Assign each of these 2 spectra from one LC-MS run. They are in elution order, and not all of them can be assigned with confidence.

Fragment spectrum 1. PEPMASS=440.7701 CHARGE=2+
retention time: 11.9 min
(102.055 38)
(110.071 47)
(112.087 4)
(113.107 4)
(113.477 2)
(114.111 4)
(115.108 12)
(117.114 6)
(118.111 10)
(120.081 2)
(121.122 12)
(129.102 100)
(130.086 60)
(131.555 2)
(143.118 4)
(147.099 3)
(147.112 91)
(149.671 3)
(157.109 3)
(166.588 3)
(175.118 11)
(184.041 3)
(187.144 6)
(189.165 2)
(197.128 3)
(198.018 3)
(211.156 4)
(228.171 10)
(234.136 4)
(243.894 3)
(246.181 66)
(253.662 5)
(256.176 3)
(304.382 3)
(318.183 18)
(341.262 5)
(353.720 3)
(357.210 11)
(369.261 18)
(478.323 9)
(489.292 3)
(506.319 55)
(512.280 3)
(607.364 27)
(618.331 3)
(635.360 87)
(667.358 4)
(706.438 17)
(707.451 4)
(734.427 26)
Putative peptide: RVLHEVK (80%)
Peak assignments: immonium E 102.06, immonium H 110.07, immonium R-17 112.09, y1-18 129.10, y1-17 130.09, y1 147.11, y2-18 228.17, y2 246.18, b4^2+ 253.66, b2 256.18, b5^2+ 318.18, a3 341.26, y3-18 357.21, b3 369.26, a4 478.32, b4-17 489.29, b4 506.32, y4 512.28, a5 607.36, b5-17 618.33, b5 635.36, a6 706.44, b6 734.43

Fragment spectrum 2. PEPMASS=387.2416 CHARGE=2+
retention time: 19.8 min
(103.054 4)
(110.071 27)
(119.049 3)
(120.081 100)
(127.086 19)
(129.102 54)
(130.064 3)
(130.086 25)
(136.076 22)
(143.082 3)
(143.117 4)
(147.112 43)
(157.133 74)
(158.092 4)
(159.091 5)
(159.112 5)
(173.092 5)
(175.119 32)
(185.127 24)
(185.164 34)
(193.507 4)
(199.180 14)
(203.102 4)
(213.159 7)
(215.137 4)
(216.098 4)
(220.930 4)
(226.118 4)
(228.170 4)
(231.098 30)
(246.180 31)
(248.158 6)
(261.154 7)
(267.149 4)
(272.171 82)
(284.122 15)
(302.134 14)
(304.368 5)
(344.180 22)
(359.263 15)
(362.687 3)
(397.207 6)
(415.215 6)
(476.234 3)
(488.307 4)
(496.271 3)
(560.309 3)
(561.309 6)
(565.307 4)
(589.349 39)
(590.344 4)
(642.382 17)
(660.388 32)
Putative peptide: LATEIVK (95%)
Theoretical neutral mass: 772.4695 Da
Error: -1.0 ppm
Peak assignments: y1-18 129.10, y1-17 130.09, y1 147.11, a2 157.13, b2 185.13, y2-18 228.17, y2 246.18, internal ATE-18 284.12, internal ATE 302.13, internal TEI 344.18, y3 359.26, b4-18 397.21, b4 415.22, y4 488.31, y5 589.35, y6-18 642.38, y6 660.39

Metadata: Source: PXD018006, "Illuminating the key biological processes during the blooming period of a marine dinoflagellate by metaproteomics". Sample organism: Prorocentrum donghaiense. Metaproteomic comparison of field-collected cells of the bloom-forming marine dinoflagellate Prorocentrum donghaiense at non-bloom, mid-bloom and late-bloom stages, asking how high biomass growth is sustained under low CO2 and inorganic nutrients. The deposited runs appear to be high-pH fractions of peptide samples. Protease used: trypsin. Fragmentation by HCD; spectra measured on Q Exactive HF.